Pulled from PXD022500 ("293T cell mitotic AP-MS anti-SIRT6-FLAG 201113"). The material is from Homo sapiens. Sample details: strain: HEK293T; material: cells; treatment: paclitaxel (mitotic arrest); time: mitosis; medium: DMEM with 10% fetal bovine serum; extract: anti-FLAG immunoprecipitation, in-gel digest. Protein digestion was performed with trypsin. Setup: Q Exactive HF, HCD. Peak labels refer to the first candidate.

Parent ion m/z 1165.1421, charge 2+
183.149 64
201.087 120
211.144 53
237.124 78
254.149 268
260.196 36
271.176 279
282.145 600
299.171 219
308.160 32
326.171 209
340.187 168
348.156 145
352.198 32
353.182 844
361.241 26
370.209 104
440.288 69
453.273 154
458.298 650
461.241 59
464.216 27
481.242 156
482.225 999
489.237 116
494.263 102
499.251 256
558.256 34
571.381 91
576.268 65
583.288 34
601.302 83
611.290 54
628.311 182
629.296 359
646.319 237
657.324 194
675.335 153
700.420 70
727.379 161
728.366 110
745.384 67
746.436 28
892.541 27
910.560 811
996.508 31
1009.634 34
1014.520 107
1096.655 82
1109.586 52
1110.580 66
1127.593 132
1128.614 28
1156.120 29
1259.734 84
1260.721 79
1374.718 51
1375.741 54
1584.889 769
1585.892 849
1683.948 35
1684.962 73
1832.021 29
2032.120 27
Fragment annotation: -
Assignment: unassigned
Observed mass: 2328.270 Da